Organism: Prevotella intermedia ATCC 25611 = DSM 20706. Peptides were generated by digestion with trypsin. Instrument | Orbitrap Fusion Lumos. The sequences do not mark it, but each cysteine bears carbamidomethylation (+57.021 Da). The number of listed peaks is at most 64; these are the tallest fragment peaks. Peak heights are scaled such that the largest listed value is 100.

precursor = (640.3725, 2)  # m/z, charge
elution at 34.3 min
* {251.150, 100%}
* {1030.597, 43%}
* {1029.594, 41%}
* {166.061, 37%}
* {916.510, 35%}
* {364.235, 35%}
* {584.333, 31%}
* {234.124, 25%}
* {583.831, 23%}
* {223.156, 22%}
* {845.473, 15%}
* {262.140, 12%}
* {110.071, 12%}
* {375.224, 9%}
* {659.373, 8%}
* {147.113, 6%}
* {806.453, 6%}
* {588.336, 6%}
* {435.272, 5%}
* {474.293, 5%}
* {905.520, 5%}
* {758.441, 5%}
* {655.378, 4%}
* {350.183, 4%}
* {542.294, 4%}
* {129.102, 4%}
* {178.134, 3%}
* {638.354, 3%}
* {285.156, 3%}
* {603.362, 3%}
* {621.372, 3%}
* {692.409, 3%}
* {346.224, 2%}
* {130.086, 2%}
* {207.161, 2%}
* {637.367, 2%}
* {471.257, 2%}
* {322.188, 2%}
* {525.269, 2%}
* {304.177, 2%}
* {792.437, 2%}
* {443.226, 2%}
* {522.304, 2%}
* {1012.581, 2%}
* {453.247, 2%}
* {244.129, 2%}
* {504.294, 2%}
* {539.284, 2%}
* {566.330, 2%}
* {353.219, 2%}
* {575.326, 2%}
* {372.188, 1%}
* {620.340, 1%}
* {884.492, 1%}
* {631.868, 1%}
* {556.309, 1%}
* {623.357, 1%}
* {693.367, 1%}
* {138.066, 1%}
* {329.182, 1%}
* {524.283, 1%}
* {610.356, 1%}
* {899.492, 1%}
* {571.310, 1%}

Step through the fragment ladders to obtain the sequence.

Precursor neutral mass is 1278.730 Da (m/z 640.3725, charge state 2+).

Start at 19.018 (water plus a proton) and follow the y series from the C-terminus:
y1 147.113: +128.095 = K
y2 262.140: +115.027 = D
y3 375.224: +113.084 = L/I
y4 474.293: +99.069 = V
y5 588.336: +114.043 = N
y6 659.373: +71.037 = A
y7 758.441: +99.068 = V
y8 845.473: +87.032 = S
y9 916.510: +71.037 = A
y10 1029.594: +113.084 = L/I
Intact peptide (MH+) less the final y ion: 250.14 = possibly H + L/I (order not shown)

b ions read from the N-terminal end; the starting point is a proton (1.007):
b2 251.150: +250.143 = possibly H + L/I (order not shown)
b3 364.235: +113.085 = L/I
b4 435.272: +71.037 = A
b5 522.304: +87.032 = S
b6 621.372: +99.068 = V
b7 692.409: +71.037 = A
b8 806.453: +114.044 = N
b9 905.520: +99.067 = V
Final b -> MH+ less water: 356.21 = a gap that this step does not resolve

These singly charged ions give only part of the sequence: <gap 250.143>LASVANVLDK. Leu and Ile weigh the same, so both are written L.

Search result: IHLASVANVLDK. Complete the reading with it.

250.143 = IH (calculated 250.143)
The peptide's calculated mass is 1278.730 Da.

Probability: 99%
Peak labels: 110.071 is imm. H, 129.102 is y1-H2O, 130.086 is y1-NH3, 147.113 is y1, 223.156 is a2, 244.129 is y2-H2O, 251.150 is b2, 262.140 is y2, 285.156 is int. VAN, 322.188 is int. HLA, 329.182 is int. ASVA, 346.224 is b3-H2O, 364.235 is b3, 372.188 is int. SVAN, 375.224 is y3, 435.272 is b4, 474.293 is y4, 504.294 is b5-H2O, 522.304 is b5, 571.310 is y5-NH3, 583.831 is y11 2+, 584.333 is y11 2+ iso1, 588.336 is y5, 603.362 is b6-H2O, 621.372 is b6, 659.373 is y6, 692.409 is b7, 758.441 is y7, 806.453 is b8, 845.473 is y8, 899.492 is y9-NH3, 905.520 is b9, 916.510 is y9, 1029.594 is y10, 1030.597 is y10 iso1